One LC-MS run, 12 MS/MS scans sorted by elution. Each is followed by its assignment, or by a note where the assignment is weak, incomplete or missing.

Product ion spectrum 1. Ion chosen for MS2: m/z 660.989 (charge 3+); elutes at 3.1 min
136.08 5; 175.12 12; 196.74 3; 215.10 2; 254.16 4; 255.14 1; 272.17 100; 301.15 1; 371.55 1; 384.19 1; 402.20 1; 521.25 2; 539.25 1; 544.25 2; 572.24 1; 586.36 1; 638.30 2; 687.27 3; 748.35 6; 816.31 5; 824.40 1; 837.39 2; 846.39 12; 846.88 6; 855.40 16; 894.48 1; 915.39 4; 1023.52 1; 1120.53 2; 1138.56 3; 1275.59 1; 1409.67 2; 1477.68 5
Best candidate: VDYGHDEVKQHTGKDPR
How sure: 99%
Molecular formula: C84H129N27O29; Calculated monoisotopic mass: 1979.9450 Da; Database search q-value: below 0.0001; Precursor neutral mass: 1979.945 Da
What each peak is:
immonium Y: 136.08
y1+: 175.12
b2+: 215.10
y2-H2O+: 254.16
y2-NH3+: 255.14
y2+: 272.17
int. GKD: 301.15
int. TGKD: 402.20
b6+: 687.27
b7+: 816.31
b15-H2O++: 846.39
b15-NH3++: 846.88
b15++: 855.40

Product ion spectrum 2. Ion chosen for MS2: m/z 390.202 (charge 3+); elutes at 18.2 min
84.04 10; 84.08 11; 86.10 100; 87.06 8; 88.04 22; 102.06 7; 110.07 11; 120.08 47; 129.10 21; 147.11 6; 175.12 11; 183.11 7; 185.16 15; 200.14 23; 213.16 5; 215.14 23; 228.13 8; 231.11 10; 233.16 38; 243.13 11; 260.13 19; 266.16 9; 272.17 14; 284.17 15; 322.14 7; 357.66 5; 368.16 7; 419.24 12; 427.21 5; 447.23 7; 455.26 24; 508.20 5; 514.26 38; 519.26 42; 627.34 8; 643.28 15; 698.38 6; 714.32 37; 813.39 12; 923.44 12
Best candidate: LELVASEHDR
How sure: 85%
Molecular formula: C49H81N15O18; Calculated monoisotopic mass: 1167.5884 Da; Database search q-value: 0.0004; Precursor neutral mass: 1167.584 Da
What each peak is:
immonium E-H2O: 84.04
immonium L/I: 86.10
immonium D: 88.04
immonium E: 102.06
immonium H: 110.07
y1+: 175.12
int. LV-CO: 185.16
int. LV: 213.16
a2+: 215.14
b2+: 243.13
y5++: 322.14
y6++: 357.66
y3+: 427.21
y5+: 643.28
y6+: 714.32
y7+: 813.39

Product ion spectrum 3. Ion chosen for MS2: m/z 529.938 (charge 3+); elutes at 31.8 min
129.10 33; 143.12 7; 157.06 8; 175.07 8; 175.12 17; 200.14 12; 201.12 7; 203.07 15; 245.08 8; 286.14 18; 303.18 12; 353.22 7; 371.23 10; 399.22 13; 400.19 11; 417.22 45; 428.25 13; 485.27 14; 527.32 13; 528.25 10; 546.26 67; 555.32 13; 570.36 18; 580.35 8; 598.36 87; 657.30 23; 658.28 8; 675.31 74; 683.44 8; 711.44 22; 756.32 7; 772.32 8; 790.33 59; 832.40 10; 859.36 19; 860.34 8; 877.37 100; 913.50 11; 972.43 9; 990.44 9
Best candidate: AKLDGILSDEENQR
How sure: 99%
Molecular formula: C65H110N20O26; Calculated monoisotopic mass: 1586.7900 Da; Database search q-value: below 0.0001; Precursor neutral mass: 1586.792 Da
What each peak is:
int. SD-CO: 175.07
y1+: 175.12
b2+: 200.14
int. LS: 201.12
int. SD: 203.07
int. DE: 245.08
int. LDG: 286.14
y2+: 303.18
int. GILS: 371.23
int. LDGI: 399.22
y3-NH3+: 400.19
y3+: 417.22
b4+: 428.25
b5+: 485.27
y4-H2O+: 528.25
y4+: 546.26
a6+: 570.36
b6-H2O+: 580.35
b6+: 598.36
y5-H2O+: 657.30
y5-NH3+: 658.28
y5+: 675.31
a7+: 683.44
b7+: 711.44
y6-H2O+: 772.32
y6+: 790.33
y7-H2O+: 859.36
y7-NH3+: 860.34
y7+: 877.37
b9+: 913.50
y8-H2O+: 972.43
y8+: 990.44

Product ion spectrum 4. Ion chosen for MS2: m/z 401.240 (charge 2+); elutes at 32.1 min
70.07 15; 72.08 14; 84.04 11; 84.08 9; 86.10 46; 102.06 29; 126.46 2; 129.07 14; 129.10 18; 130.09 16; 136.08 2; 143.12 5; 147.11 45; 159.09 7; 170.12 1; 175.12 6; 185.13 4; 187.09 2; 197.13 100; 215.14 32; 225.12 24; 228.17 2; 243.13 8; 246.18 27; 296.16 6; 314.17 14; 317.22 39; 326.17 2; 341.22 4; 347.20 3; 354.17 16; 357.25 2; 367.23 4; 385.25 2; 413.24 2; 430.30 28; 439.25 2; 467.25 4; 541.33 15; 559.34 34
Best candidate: EIELAVK
How sure: 99%
Molecular formula: C36H64N8O12; Calculated monoisotopic mass: 800.4644 Da; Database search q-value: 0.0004; Precursor neutral mass: 800.465 Da
What each peak is:
immonium V: 72.08
immonium E-H2O: 84.04
immonium K-NH3: 84.08
immonium L/I: 86.10
a1+: 102.06
y1-H2O+: 129.10
y1-NH3+: 130.09
y1+: 147.11
int. LA: 185.13
a2+: 215.14
b2-H2O+: 225.12
y2-H2O+: 228.17
b2+: 243.13
y2+: 246.18
int. ELA-H2O: 296.16
int. ELA: 314.17
y3+: 317.22
b3-H2O+: 354.17
int. ELAV: 413.24
y4+: 430.30
b4-H2O+: 467.25
y5-H2O+: 541.33
y5+: 559.34

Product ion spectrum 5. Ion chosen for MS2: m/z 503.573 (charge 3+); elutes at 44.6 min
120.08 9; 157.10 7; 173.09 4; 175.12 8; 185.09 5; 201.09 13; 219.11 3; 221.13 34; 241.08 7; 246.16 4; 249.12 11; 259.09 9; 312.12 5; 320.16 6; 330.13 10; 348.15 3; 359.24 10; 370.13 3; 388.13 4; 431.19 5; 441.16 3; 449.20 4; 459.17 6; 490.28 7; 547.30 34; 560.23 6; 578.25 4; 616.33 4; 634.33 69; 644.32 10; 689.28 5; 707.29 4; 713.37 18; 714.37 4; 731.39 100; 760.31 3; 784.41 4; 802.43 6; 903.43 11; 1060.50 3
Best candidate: TFAEEEAPSGMLAR
How sure: 99%
Molecular formula: C64H101N17O23S; Calculated monoisotopic mass: 1507.6977 Da; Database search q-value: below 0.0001; Precursor neutral mass: 1507.697 Da
What each peak is:
immonium F: 120.08
int. PS-CO: 157.10
int. AE-CO: 173.09
y1+: 175.12
int. PS: 185.09
int. AE: 201.09
int. FA: 219.11
a2+: 221.13
int. EE-H2O: 241.08
y2+: 246.16
b2+: 249.12
int. EE: 259.09
int. AEE-H2O: 312.12
b3+: 320.16
int. AEE: 330.13
int. FAE: 348.15
y3+: 359.24
int. EEE-H2O: 370.13
int. EEE: 388.13
b4-H2O+: 431.19
b4+: 449.20
int. AEEE: 459.17
y4+: 490.28
y5+: 547.30
b5-H2O+: 560.23
b5+: 578.25
y6-H2O+: 616.33
y6+: 634.33
b6-H2O+: 689.28
b6+: 707.29
y7-H2O+: 713.37
y7-NH3+: 714.37
y7+: 731.39
b7-H2O+: 760.31
y8-H2O+: 784.41
y8+: 802.43
y10+: 1060.50

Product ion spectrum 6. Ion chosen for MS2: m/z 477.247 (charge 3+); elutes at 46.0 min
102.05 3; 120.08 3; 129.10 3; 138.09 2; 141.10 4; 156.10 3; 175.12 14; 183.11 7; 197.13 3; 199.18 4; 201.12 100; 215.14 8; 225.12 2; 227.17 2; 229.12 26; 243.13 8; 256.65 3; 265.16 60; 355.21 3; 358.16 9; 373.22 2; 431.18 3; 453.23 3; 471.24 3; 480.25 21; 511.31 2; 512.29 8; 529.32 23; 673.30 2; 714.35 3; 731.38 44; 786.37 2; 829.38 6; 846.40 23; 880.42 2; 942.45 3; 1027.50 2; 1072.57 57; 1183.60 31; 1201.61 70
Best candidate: DLELLDSDPTRR
How sure: 99%
Molecular formula: C59H100N18O23; Calculated monoisotopic mass: 1428.7209 Da; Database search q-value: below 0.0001; Precursor neutral mass: 1428.719 Da
What each peak is:
immonium E: 102.05
y1+: 175.12
int. LL-CO: 199.18
a2+: 201.12
int. LE-CO: 215.14
int. LE-H2O: 225.12
int. LL: 227.17
b2+: 229.12
int. LE: 243.13
y4-NH3++: 256.65
y4++: 265.16
int. PTR: 355.21
b3+: 358.16
int. LDSD: 431.18
b4-H2O+: 453.23
b4+: 471.24
y8++: 480.25
y4-H2O+: 511.31
y4-NH3+: 512.29
y4+: 529.32
y6-NH3+: 714.35
y6+: 731.38
y7-NH3+: 829.38
y7+: 846.40
y8-NH3+: 942.45
y9+: 1072.57
y10-H2O+: 1183.60
y10+: 1201.61

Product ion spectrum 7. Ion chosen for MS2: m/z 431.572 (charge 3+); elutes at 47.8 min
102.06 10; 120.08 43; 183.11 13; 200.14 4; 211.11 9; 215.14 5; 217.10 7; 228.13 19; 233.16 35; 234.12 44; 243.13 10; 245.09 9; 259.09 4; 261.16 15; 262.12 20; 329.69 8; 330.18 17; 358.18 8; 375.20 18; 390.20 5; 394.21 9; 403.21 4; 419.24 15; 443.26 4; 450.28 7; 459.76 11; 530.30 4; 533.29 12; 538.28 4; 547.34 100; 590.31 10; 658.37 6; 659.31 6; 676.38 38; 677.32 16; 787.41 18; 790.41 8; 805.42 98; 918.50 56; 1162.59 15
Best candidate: INFLEEPFRK
How sure: 99%
Molecular formula: C61H93N15O16; Calculated monoisotopic mass: 1291.6925 Da; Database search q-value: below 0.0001; Precursor neutral mass: 1291.694 Da
What each peak is:
immonium E: 102.06
immonium F: 120.08
a2+: 200.14
b2-NH3+: 211.11
int. LE-CO: 215.14
b2+: 228.13
int. FL-CO: 233.16
int. NF-CO: 234.12
int. LE: 243.13
int. EE: 259.09
int. FL: 261.16
int. NF: 262.12
y5-H2O++: 329.69
y5-NH3++: 330.18
b3-NH3+: 358.18
b3+: 375.20
int. FLE: 390.20
y6-H2O++: 394.21
y6++: 403.21
y3+: 450.28
y7++: 459.76
y8++: 533.29
y4+: 547.34
y9++: 590.31
y5-H2O+: 658.37
y5+: 676.38
y6-H2O+: 787.41
y6+: 805.42
y7+: 918.50
y9-NH3+: 1162.59

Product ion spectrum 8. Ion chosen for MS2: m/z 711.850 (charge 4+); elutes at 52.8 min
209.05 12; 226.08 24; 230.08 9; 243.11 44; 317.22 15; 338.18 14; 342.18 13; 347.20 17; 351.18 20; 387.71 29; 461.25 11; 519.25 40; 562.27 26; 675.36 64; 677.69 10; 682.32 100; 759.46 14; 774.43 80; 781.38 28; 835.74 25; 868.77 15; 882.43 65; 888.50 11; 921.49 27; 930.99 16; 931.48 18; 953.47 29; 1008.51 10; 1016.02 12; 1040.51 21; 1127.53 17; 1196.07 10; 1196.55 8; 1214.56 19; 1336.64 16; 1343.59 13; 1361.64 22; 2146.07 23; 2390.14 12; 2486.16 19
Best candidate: NQVNDEDGLGGKIDEEDKETILDAVK
How sure: 60%
Precursor neutral mass: 2843.371 Da
What each peak is:
b2-NH3+: 226.08
b2+: 243.11
y3+: 317.22
b3+: 342.18
y7+: 759.46
y8+: 888.50
y17-H2O++: 921.49
y23-NH3+: 2486.16
Looks chimeric with: HNVPNIVFSSSATVYGDATR (3+), giving y3+ 347.20, b3+ 351.18, y5+ 519.25, b5+ 562.27, b6+ 675.36, y6+ 682.32, b7+ 774.43, y7+ 781.38, y8+ 882.43, y11+ 1127.53, y12+ 1214.56, y13+ 1361.64

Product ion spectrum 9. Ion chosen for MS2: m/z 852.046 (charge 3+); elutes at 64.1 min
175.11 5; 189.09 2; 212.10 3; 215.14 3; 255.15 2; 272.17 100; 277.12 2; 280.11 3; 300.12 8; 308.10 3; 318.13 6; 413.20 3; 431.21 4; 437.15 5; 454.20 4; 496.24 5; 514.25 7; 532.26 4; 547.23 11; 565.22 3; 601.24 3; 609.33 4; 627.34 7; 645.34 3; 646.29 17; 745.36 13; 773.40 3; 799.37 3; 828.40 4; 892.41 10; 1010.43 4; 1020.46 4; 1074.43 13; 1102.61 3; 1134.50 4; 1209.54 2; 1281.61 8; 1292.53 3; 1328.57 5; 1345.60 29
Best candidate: TSELTLQC[Carbamidomethyl]FEPNNQM[Oxidation]VVC[Carbamidomethyl]DPR
How sure: 90%
Molecular formula: C105H168N30O38S3; Calculated monoisotopic mass: 2553.1298 Da; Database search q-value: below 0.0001; Precursor neutral mass: 2553.116 Da
What each peak is:
b2+: 189.09
int. PN: 212.10
int. LT: 215.14
y2-NH3+: 255.15
y2+: 272.17
int. FE: 277.12
int. C[Carbamidomethyl]F-CO: 280.11
b3-H2O+: 300.12
int. C[Carbamidomethyl]F: 308.10
b3+: 318.13
b4-H2O+: 413.20
b4+: 431.21
int. C[Carbamidomethyl]FE: 437.15
int. PNNQ: 454.20
b5-H2O+: 514.25
b5+: 532.26
y4+: 547.23
int. PNNQM[Oxidation]: 601.24
b6-H2O+: 627.34
b6+: 645.34
y5+: 646.29
y6+: 745.36
b7+: 773.40
y7-CH4SO+: 828.40
y7+: 892.41
y8+: 1020.46
y9+: 1134.50
b10+: 1209.54
y11-CH4SO+: 1281.61
y11-NH3+: 1328.57
y11+: 1345.60

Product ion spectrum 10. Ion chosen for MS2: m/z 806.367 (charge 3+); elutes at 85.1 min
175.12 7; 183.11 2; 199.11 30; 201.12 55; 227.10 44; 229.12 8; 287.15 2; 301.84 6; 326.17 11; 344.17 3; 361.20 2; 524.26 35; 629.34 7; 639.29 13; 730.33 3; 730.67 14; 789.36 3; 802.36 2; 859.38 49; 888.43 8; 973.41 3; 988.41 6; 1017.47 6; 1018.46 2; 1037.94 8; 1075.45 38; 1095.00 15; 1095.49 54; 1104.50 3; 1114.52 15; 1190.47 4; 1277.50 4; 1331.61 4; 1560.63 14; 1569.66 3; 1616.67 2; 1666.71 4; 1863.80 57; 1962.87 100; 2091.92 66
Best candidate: DLPEVFRPWSDSEGYDYWR
How sure: 99%
Molecular formula: C112H149N27O34; Calculated monoisotopic mass: 2416.0760 Da; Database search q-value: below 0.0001; Precursor neutral mass: 2416.079 Da
What each peak is:
y1+: 175.12
int. PE-CO: 199.11
a2+: 201.12
int. PE: 227.10
b2+: 229.12
b3+: 326.17
y2-NH3+: 344.17
y2+: 361.20
y3+: 524.26
int. PEVFR: 629.34
y4+: 639.29
y17+++: 730.33
y5+: 802.36
y6+: 859.38
y7+: 988.41
y16-NH3++: 1037.94
y8+: 1075.45
y17++: 1095.00
y9+: 1190.47
y10+: 1277.50
y12+: 1560.63
y14+: 1863.80
y15+: 1962.87
y16+: 2091.92

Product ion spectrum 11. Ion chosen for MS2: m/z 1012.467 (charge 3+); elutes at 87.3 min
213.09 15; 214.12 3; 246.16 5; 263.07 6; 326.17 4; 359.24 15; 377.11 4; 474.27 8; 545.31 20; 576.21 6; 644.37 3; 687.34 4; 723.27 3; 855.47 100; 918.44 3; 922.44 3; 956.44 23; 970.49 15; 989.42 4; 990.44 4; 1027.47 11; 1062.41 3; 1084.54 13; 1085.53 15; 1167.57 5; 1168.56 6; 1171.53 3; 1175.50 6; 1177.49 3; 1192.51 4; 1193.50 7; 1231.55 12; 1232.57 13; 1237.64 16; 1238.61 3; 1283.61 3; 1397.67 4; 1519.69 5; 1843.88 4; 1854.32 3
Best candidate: DM[Oxidation]ANQFQGGGGLPDISSLM[Oxidation]NDPNVADLAR
How sure: 90%
Molecular formula: C125H199N37O47S2; Calculated monoisotopic mass: 3034.3760 Da; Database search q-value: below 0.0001; Precursor neutral mass: 3034.379 Da
What each peak is:
int. PD: 213.09
int. NV: 214.12
y2+: 246.16
b2+: 263.07
int. LPD: 326.17
y3+: 359.24
int. M[Oxidation]ND: 377.11
y4+: 474.27
y5+: 545.31
b5+: 576.21
y6+: 644.37
b6+: 723.27
y8+: 855.47
y17++: 922.44
y9+: 970.49
b11-NH3+: 1062.41
y10+: 1084.54
b12-NH3+: 1175.50
b12+: 1192.51
y11+: 1231.55
y17+: 1843.88

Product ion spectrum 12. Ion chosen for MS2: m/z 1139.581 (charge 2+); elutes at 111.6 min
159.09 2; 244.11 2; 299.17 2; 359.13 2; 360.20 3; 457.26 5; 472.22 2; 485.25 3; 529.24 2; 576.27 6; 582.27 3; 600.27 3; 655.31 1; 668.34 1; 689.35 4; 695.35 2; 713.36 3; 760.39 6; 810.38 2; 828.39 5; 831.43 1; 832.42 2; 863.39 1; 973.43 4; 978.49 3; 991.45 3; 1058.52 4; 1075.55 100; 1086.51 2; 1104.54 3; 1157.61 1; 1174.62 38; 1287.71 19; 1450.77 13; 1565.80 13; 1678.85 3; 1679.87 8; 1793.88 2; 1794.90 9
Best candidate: AGLGWDLDYIVPFAAISEQGR
How sure: 99%
Molecular formula: C105H156N26O31; Calculated monoisotopic mass: 2277.1430 Da; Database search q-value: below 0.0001; Precursor neutral mass: 2277.147 Da
What each peak is:
int. GW: 244.11
b4+: 299.17
int. GWD: 359.13
y3+: 360.20
a5+: 457.26
y4-NH3+: 472.22
b5+: 485.25
y5+: 576.27
b6-H2O+: 582.27
b6+: 600.27
y6+: 689.35
b7-H2O+: 695.35
b7+: 713.36
y7+: 760.39
b8-H2O+: 810.38
b8+: 828.39
y8+: 831.43
b9-H2O+: 973.43
y9+: 978.49
b9+: 991.45
y10-NH3+: 1058.52
y10+: 1075.55
b10-H2O+: 1086.51
b10+: 1104.54
y11-NH3+: 1157.61
y11+: 1174.62
y12+: 1287.71
y13+: 1450.77
y14+: 1565.80
y15+: 1678.85
y16+: 1793.88

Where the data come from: Biological source: Sordaria macrospora. Sample details: strain: R19027 (wild type); genotype: wild type; genome: PRJNA391581; material: mycelium; time: 7 days; medium: BMM liquid medium; method: trypsin digestion, pH 8. Protease: trypsin.